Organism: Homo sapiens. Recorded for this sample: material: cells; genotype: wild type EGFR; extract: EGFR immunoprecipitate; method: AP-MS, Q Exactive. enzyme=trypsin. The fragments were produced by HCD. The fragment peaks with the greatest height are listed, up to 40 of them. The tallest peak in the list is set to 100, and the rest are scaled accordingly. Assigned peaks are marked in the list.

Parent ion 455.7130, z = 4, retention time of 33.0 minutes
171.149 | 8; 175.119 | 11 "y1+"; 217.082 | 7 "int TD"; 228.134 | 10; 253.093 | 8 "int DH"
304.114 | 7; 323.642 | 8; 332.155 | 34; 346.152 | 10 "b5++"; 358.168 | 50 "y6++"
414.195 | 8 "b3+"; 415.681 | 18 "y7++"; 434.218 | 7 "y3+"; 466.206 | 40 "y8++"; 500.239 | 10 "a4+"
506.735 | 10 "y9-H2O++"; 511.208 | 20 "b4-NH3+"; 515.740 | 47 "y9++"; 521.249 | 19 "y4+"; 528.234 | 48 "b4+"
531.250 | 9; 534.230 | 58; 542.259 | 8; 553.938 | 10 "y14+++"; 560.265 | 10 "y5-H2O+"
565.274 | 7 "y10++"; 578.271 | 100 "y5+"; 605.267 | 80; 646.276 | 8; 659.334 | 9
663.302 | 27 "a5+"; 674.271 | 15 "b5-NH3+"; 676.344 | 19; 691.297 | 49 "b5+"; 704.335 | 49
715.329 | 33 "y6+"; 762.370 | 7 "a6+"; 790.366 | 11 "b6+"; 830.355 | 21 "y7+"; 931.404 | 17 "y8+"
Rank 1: C[Carbamidomethyl]PRNYVVTDHGSC[Carbamidomethyl]VR
Estimated confidence: confident, 99%
Could also be: none found
Theoretical neutral mass: 1818.8254 Da | Bond coverage: 12 of 14 | Protein: Epidermal growth factor receptor (EGFR, P00533) | Species: Homo sapiens | Neutral mass: 1818.823 Da